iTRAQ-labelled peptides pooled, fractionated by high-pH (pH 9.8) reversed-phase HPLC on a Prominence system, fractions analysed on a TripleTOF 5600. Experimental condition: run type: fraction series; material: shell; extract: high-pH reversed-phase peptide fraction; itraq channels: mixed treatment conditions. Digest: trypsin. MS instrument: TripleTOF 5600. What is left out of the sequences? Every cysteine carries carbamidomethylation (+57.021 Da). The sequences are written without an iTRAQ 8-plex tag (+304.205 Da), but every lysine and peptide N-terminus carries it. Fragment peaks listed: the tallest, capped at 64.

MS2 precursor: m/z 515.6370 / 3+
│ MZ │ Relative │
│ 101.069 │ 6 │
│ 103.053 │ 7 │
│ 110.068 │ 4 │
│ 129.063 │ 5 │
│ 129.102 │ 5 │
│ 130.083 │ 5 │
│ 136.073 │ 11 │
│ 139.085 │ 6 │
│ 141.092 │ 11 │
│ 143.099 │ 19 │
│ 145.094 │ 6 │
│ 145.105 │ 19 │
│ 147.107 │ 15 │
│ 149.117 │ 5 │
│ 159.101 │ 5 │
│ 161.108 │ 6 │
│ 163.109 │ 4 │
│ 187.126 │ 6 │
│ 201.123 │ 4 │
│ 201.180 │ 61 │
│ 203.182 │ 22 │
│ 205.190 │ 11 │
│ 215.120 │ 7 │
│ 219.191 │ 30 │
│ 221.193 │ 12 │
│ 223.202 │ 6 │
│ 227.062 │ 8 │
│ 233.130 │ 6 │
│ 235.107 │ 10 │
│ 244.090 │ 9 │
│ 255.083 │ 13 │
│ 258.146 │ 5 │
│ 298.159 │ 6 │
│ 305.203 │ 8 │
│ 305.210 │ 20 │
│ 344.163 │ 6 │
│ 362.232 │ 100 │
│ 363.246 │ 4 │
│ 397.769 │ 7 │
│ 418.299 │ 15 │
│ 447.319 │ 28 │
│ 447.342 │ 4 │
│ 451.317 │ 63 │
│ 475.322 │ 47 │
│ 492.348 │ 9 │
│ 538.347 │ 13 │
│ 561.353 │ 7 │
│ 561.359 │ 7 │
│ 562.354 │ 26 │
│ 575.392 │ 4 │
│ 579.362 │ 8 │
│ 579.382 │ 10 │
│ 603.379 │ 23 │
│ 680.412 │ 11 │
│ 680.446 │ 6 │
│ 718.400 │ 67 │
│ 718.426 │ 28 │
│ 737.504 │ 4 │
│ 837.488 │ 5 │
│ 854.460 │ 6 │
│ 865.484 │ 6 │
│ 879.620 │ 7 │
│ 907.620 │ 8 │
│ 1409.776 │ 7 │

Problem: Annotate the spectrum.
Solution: b1 = 362.23, b4 = 718.40, y1 = 451.32, b2 = 475.32, a2 = 447.32, y2-NH3 = 562.35, b3 = 603.38, tag ion = 305.21, y3 = 680.41, y2 = 579.38, int QD = 244.09, b5 = 865.48, a3 = 575.39

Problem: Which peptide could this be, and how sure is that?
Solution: GLQDFTQK (99%)

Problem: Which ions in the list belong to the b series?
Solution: b1, b2, b3, b4 and b5.